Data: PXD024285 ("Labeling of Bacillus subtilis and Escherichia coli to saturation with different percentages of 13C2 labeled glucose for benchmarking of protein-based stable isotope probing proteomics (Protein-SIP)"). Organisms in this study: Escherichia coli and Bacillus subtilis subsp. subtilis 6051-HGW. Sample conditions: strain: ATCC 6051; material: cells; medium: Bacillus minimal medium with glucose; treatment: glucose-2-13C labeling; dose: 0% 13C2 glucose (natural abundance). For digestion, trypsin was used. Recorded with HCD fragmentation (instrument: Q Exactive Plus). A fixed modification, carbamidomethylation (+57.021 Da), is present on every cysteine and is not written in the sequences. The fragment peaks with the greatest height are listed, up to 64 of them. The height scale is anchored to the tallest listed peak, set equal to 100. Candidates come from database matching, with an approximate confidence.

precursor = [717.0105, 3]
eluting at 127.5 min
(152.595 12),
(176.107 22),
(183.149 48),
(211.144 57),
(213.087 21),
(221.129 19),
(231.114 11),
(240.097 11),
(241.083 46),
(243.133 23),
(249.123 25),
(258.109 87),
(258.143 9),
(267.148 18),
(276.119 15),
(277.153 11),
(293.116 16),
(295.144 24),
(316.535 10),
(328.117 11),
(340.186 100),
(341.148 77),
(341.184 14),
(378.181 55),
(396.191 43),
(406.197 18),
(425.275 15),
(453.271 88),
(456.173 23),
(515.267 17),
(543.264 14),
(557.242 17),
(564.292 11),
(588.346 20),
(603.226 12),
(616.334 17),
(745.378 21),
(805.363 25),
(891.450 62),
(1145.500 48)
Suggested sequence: FTFFFDPDQLPLELYEQ, 0.90
Modifications: none | Elemental formula: C105H141N19O30 | Calculated monoisotopic mass: 2148.0092 Da | Error: +0.2 ppm | Matched intensity: 67% | Backbone bonds with an ion: 7 of 16 | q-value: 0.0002
Matched peaks:
- internal PLE, 340.186
- internal LPLE, 453.271
- y2-H2O, 258.109
- internal PDQ, 341.148
- y7, 891.450
- b3-H2O, 378.181
- b9, 1145.500
- b3, 396.191
- b2, 249.123
- b6, 805.363
- internal DPDQ, 456.173
- internal PLELYE, 745.378
- a2, 221.129
- internal ELY, 406.197
- a4, 515.267
- internal PLELY, 616.334
- internal FFFD, 557.242
- y2, 276.119
- b4, 543.264
- b2-H2O, 231.114
- internal DPD, 328.117